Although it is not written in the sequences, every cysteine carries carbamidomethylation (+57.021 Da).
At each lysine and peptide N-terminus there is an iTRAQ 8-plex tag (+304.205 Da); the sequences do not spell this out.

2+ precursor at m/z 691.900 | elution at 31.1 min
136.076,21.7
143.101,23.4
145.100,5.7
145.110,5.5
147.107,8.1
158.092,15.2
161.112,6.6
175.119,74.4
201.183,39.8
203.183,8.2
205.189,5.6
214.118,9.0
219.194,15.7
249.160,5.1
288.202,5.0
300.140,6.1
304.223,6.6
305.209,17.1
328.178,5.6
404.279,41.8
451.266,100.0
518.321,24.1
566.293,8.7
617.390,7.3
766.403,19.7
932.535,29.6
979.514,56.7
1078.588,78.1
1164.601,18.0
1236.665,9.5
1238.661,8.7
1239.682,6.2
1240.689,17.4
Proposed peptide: VNVTVDYIR (almost certain)
Modifications: only the fixed ones
Formula: C55[13C]7H103N16[15N]O18
Bond coverage: 7 of 8
Matched peaks: 136.08 [imm(Y)] | 158.09 [y1-NH3] | 175.12 [y1] | 214.12 [internal NV] | 288.20 [y2] | 305.21 [tag ion] | 404.28 [b1] | 451.27 [y3] | 518.32 [b2] | 566.29 [y4] | 617.39 [b3] | 766.40 [y6] | 932.54 [b6] | 979.51 [y8]

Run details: Proteins were proteolysed with trypsin. Instrument: Q Exactive.